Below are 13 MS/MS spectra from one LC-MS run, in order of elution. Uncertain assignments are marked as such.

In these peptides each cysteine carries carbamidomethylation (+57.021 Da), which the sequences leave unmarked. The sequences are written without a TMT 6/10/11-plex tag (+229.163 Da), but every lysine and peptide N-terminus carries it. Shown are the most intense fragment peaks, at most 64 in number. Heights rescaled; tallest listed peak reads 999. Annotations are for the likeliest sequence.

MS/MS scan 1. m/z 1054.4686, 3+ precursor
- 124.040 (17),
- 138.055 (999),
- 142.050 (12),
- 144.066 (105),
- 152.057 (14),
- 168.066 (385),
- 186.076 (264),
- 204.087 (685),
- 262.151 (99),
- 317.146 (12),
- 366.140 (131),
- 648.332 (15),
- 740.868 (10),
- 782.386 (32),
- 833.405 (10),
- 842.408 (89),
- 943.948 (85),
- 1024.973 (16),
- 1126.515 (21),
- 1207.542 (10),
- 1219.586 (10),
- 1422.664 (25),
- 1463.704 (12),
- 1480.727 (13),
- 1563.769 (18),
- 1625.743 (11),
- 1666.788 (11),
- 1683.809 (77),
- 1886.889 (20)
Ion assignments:
HexNAc fragment 138.055
HexNAc fragment 144.066
HexNAc-2H2O 168.066
HexNAc-H2O 186.076
HexNAc 204.087
y2 262.151
HexHexNAc 366.140
y6 648.332
Y0(2+) 740.868
b5 833.405
Y1(2+) 842.408
Y2(2+) 943.948
Y3(2+) 1024.973
b9 1219.586
Y0 1480.727
Y1 1683.809
Y2 1886.889
Proposed peptide: SCINESAIDSR carrying about 1679 Da of N-glycan of unsettled composition, taking the precursor as the M+2 isotope peak
Confidence: fairly high, 90%

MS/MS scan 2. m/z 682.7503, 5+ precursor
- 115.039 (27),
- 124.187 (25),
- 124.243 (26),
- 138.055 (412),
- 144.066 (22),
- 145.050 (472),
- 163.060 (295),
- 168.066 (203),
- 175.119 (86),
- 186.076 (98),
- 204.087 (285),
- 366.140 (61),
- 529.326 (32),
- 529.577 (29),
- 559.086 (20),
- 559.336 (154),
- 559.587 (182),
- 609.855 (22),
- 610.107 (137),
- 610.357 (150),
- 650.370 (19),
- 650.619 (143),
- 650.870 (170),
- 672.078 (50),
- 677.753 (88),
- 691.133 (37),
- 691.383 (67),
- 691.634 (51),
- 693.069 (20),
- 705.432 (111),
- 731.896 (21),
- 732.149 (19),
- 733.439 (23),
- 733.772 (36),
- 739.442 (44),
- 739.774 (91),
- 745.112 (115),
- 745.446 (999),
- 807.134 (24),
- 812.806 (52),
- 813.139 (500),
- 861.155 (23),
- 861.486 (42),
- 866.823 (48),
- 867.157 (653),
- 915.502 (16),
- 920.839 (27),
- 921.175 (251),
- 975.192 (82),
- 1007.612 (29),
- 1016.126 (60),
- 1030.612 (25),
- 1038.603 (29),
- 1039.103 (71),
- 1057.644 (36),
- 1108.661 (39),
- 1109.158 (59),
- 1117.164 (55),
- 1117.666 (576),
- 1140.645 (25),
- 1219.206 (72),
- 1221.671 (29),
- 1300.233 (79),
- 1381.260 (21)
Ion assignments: no ion series assigned
Proposed peptide: unknown

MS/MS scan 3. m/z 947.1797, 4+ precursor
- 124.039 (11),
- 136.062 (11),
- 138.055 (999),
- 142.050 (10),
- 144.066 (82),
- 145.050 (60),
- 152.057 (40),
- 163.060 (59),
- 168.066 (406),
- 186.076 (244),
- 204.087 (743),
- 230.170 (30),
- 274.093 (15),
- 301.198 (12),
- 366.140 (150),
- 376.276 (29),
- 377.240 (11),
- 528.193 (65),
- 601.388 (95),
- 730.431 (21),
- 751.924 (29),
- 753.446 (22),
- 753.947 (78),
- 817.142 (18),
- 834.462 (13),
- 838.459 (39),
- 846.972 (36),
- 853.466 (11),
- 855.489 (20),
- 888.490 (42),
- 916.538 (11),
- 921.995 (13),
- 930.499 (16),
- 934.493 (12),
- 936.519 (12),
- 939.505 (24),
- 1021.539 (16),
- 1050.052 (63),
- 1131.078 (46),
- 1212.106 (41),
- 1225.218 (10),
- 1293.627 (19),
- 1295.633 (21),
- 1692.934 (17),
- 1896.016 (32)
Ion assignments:
HexNAc fragment 138.055
HexNAc fragment 144.066
HexNAc-2H2O 168.066
HexNAc-H2O 186.076
HexNAc 204.087
whole tag 230.170
y3(2+) 301.198
HexHexNAc 366.140
y1 376.276
b1 377.240
Hex2HexNAc 528.193
y3 601.388
y4 730.431
Y0(2+) 846.972
y6 916.538
Y1+Fuc(2+) 1021.539
Y2(2+) 1050.052
Y3(2+) 1131.078
Y4(2+) 1212.106
Y0 1692.934
Y1 1896.016
Proposed peptide: FANNTSVEPQK + an N-glycan of composition HexNAc4Hex7Fuc1 (+2092.745 Da) (site open)
Confidence: fairly high, 90%

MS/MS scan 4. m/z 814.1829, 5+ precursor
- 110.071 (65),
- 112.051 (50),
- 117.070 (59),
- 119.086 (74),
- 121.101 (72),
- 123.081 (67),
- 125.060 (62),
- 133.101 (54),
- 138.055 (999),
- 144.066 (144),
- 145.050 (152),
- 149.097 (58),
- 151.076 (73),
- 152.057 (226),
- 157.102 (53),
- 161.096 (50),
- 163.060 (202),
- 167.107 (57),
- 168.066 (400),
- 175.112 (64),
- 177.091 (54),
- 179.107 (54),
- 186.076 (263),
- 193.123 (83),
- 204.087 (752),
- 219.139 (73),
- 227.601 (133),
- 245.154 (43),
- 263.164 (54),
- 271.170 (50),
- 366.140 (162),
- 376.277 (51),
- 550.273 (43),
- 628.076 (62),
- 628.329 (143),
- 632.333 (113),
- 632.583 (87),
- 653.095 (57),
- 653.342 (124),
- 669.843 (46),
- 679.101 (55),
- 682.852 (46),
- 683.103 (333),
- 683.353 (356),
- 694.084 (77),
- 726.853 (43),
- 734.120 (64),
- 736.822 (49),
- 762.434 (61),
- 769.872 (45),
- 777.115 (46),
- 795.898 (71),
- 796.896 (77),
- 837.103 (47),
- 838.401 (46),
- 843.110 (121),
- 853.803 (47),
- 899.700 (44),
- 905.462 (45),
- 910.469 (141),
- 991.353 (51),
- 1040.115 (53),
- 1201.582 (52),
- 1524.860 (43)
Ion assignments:
imm H 110.071
HexNAc fragment 138.055
HexNAc fragment 144.066
HexNAc-2H2O 168.066
HexNAc-H2O 186.076
HexNAc 204.087
HexHexNAc 366.140
y1 376.277
Y0(4+) 632.333
Y0(4+) M+1 632.583
y9(2+) 682.852
Y1(4+) 683.103
Y1(4+) M+1 683.353
b9(2+) 769.872
b10(2+) 838.401
Y1(3+) 910.469
Proposed peptide: KDTCAQECSHFNLTK with an N-glycan of about 1541 Da, composition not settled
Confidence: fairly high, 90%

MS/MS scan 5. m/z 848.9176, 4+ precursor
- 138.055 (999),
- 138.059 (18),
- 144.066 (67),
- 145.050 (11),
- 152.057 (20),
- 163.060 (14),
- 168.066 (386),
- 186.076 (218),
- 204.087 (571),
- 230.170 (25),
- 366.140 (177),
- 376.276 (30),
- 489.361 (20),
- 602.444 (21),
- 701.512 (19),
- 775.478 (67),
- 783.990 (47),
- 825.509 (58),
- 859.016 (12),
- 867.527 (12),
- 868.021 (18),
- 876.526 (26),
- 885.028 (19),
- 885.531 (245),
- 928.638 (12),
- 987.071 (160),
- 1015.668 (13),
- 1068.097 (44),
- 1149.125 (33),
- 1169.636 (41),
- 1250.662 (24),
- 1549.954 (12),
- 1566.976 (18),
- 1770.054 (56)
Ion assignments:
HexNAc fragment 138.055
HexNAc fragment 144.066
HexNAc-2H2O 168.066
HexNAc-H2O 186.076
HexNAc 204.087
whole tag 230.170
HexHexNAc 366.140
y1 376.276
y2 489.361
y3 602.444
y4 701.512
Y0(2+) 783.990
Y1(2+) 885.531
y7 928.638
Y2(2+) 987.071
y8 1015.668
Y3(2+) 1068.097
Y4(2+) 1149.125
Y0 1566.976
Y1 1770.054
Proposed peptide: AN[+1825.6610]HSGAVVLLK
Confidence: fairly high, 90%
Calculated monoisotopic mass: 3391.6269 Da
From protein: Integrin alpha-6 (Itga6, Q61739)
Position in protein: 283-293

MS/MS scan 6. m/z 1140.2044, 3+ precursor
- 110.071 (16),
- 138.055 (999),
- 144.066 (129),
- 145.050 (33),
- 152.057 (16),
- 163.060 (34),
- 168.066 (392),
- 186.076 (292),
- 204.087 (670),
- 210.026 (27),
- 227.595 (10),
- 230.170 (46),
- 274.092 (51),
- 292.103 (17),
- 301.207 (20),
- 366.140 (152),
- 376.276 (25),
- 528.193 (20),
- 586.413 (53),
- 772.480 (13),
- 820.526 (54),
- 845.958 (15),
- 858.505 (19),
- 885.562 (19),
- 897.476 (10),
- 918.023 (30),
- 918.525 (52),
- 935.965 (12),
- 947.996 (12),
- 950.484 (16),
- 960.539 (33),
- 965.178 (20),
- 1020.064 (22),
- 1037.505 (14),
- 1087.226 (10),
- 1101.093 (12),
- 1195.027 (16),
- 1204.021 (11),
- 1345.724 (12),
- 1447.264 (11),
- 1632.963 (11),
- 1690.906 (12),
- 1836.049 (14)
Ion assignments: no ion series assigned
Proposed peptide: no peptide assigned

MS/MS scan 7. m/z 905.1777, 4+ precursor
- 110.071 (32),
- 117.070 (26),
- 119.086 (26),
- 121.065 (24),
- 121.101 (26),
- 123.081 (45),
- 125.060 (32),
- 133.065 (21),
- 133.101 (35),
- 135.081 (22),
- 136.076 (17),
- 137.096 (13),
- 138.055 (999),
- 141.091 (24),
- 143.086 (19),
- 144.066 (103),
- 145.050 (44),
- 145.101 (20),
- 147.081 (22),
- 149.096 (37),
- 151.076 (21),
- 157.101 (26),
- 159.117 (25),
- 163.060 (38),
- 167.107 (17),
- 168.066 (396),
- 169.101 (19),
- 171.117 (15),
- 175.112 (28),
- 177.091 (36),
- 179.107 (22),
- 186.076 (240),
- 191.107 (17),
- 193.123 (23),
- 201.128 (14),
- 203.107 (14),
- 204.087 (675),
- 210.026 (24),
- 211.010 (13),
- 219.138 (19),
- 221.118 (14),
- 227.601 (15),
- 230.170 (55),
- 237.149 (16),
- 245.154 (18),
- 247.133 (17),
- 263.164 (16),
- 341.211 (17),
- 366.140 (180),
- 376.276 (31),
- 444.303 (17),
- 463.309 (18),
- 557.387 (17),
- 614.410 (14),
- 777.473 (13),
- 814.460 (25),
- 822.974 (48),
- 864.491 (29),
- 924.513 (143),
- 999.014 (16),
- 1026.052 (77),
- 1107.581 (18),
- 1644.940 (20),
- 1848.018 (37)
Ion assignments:
imm Y 136.076
HexNAc fragment 138.055
HexNAc fragment 144.066
HexNAc-2H2O 168.066
HexNAc-H2O 186.076
HexNAc 204.087
whole tag 230.170
HexHexNAc 366.140
y1 376.276
b2 444.303
y2 463.309
b3 557.387
b4 614.410
b5 777.473
Y0(2+) 822.974
Y1(2+) 924.513
Y2(2+) 1026.052
Y0 1644.940
Y1 1848.018
Proposed peptide: TLLGYYNQSK, glycosylated (about 1972 Da of glycan, composition uncertain), taking the precursor as the M+1 isotope peak
Confidence: fairly high, 90%

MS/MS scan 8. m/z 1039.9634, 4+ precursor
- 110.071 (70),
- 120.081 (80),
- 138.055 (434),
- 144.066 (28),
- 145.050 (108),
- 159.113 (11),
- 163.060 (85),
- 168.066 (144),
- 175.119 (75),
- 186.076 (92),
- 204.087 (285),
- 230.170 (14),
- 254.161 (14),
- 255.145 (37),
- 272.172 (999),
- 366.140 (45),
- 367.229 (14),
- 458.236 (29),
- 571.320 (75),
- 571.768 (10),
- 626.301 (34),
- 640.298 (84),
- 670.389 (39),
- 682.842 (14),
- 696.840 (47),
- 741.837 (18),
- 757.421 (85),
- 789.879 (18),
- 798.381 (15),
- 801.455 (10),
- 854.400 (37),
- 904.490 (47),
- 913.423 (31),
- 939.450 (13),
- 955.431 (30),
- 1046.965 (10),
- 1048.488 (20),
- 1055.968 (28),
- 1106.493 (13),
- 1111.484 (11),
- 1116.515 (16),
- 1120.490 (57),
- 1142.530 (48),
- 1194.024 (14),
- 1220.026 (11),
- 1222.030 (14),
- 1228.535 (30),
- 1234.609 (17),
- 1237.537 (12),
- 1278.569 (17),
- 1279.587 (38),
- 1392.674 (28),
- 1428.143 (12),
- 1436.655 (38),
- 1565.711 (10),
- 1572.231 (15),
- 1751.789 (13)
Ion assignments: no ion series assigned
Proposed peptide: no peptide assigned

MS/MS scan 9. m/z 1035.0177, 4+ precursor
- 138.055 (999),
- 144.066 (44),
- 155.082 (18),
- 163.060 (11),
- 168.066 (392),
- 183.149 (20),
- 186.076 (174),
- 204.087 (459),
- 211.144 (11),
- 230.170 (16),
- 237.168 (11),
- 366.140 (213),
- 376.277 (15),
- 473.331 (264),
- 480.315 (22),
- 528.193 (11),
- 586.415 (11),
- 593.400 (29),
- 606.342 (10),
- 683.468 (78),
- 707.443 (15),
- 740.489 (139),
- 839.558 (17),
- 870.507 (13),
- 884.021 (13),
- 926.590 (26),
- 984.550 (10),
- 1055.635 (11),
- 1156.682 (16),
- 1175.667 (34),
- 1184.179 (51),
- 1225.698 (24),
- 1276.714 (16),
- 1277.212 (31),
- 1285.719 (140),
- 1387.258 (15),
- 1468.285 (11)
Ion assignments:
HexNAc fragment 138.055
HexNAc fragment 144.066
int. GP 155.082
HexNAc-2H2O 168.066
int. PL-CO 183.149
HexNAc-H2O 186.076
HexNAc 204.087
int. PL 211.144
whole tag 230.170
y2(2+) 237.168
HexHexNAc 366.140
y1 376.277
y2 473.331
b2 480.315
Hex2HexNAc 528.193
y3 586.415
b3 593.400
b8(2+) 606.342
y4 683.468
b4 707.443
y5 740.489
y6 839.558
b5 870.507
y7 926.590
b6 984.550
y8 1055.635
y9 1156.682
Y0(2+) 1184.179
Y1(2+) 1285.719
Y2(2+) 1387.258
Y3(2+) 1468.285
Proposed peptide: LHINYNNLTESVGPLPK with an N-glycan of about 1769 Da, composition not settled, taking the precursor as the M+1 isotope peak
Confidence: fairly high, 90%

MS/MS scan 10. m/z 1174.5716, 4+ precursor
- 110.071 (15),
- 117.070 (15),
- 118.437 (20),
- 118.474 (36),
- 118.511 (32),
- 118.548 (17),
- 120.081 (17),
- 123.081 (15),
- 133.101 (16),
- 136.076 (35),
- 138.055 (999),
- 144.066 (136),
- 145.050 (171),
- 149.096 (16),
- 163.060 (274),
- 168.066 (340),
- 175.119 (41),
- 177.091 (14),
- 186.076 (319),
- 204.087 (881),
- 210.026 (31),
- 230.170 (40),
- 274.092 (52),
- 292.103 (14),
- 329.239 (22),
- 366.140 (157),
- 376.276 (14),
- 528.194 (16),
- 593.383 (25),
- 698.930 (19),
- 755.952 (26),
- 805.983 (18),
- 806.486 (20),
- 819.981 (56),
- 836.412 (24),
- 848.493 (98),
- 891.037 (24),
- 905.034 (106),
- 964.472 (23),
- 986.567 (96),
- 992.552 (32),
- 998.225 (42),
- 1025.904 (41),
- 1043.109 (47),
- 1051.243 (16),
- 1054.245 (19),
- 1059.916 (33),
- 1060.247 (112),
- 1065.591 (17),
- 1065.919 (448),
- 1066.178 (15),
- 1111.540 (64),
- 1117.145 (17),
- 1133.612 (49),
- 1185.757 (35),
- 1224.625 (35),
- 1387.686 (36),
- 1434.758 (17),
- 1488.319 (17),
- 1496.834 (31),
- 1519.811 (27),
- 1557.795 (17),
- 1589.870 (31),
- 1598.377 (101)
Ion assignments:
imm F 120.081
imm Y 136.076
HexNAc fragment 138.055
HexNAc fragment 144.066
HexNAc-2H2O 168.066
y1 175.119
HexNAc-H2O 186.076
HexNAc 204.087
whole tag 230.170
b1 329.239
HexHexNAc 366.140
Hex2HexNAc 528.194
b8(2+) 593.383
b10(2+) 698.930
b11(2+) 755.952
b12(2+) 819.981
b13(2+) 848.493
b14(2+) 905.034
b15(2+) 986.567
Y0(3+) 998.225
b16(2+) 1043.109
Y1(3+) 1065.919
Y2(3+) 1133.612
b8 1185.757
Y0(2+) 1496.834
Y1(2+) 1598.377
Proposed peptide: VILRPYLTPNNQGLYIFQGNSTVR carrying about 1703 Da of N-glycan of unsettled composition
Confidence: fairly high, 90%

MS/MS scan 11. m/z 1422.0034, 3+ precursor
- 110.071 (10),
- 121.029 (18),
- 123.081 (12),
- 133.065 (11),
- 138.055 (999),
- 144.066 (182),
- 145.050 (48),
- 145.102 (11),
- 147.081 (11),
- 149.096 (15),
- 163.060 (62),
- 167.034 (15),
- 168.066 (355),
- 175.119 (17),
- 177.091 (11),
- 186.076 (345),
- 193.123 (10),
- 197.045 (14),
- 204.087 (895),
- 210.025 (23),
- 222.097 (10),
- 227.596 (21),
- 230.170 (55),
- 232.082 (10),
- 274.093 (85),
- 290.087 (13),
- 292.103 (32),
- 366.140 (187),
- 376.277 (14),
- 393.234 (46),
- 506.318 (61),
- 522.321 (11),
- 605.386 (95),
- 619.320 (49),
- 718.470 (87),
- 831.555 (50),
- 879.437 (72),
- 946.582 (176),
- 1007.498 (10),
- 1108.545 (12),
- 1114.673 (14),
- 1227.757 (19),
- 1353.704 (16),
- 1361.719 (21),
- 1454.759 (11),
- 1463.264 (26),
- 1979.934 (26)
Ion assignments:
HexNAc fragment 138.055
HexNAc fragment 144.066
HexNAc-2H2O 168.066
y1 175.119
HexNAc-H2O 186.076
HexNAc 204.087
whole tag 230.170
HexHexNAc 366.140
b1 393.234
b2 506.318
b3 605.386
y5 619.320
b4 718.470
b5 831.555
y7 879.437
b6 946.582
y8 1007.498
y9 1108.545
b8 1114.673
b9 1227.757
Y0(2+) 1361.719
Y1(2+) 1463.264
Proposed peptide: YIVILDPAISGNETQPYPAFER, glycosylated (about 1541 Da of glycan, composition uncertain), taking the precursor as the M+1 isotope peak
Confidence: fairly high, 90%

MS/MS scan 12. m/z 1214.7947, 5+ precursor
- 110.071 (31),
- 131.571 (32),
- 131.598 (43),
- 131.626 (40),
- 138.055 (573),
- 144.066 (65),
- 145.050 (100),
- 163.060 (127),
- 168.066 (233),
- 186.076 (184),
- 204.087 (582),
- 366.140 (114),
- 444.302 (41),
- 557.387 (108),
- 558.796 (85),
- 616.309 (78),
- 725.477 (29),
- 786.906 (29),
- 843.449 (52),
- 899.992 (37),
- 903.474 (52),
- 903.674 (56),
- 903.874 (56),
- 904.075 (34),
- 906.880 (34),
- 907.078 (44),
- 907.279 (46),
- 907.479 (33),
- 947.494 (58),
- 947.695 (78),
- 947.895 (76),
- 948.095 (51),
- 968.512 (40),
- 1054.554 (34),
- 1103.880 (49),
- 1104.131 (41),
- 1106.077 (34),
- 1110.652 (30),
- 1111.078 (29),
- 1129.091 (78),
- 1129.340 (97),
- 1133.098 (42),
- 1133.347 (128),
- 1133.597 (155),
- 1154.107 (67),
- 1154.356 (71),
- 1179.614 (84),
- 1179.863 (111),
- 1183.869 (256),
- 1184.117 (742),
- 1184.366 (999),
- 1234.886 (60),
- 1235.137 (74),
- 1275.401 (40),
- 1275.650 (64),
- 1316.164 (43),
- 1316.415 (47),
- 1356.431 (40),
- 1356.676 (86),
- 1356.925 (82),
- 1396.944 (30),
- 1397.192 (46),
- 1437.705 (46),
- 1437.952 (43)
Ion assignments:
imm H 110.071
HexNAc fragment 138.055
HexNAc fragment 144.066
HexNAc-2H2O 168.066
HexNAc-H2O 186.076
HexNAc 204.087
HexHexNAc 366.140
b2 444.302
b3 557.387
y9(2+) 558.796
y10(2+) 616.309
b5 725.477
y13(2+) 786.906
y14(2+) 843.449
y15(2+) 899.992
b15(2+) 968.512
y19(2+) 1106.077
Y0(4+) 1133.098
Y0(4+) M+1 1133.347
Y0(4+) M+2 1133.597
Y1(4+) 1183.869
Y1(4+) M+1 1184.117
Y1(4+) M+2 1184.366
Proposed peptide: TILPAAAQDVYYRDEIGNVSTSHLLILDDSVEMEIRPR carrying about 1541 Da of N-glycan of unsettled composition
Confidence: fairly high, 90%

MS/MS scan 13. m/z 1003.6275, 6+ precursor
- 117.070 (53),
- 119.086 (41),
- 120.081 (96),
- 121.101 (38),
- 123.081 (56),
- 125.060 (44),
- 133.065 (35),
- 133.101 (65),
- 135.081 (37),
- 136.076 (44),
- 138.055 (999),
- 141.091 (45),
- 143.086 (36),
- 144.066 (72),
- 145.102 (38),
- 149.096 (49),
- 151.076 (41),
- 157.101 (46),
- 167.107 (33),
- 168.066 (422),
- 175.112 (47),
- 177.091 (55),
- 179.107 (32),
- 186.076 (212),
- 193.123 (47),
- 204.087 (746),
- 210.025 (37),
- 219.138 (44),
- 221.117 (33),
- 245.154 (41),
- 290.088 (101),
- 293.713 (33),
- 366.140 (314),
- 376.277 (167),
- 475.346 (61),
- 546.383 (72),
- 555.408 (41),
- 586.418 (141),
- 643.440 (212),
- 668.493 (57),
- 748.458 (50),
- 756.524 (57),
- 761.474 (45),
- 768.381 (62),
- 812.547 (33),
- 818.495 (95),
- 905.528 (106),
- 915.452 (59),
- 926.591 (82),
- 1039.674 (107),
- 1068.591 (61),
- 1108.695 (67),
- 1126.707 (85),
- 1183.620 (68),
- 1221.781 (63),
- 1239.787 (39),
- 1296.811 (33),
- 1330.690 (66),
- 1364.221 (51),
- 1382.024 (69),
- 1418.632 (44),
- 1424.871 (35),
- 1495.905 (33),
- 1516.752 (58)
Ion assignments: no ion series assigned
Proposed peptide: unknown

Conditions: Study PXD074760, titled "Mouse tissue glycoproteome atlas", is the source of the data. The sample under study is from Mus musculus. Recorded for this sample: strain: C57BL/6N; material: small intestine; extract: glycopeptide enriched (ZIC-HILIC); sex: 5 male and 5 female mice plus pooled reference in one TMT set. The proteins underwent trypsin digestion. Instrument and fragmentation method: Orbitrap Exploris 240, HCD.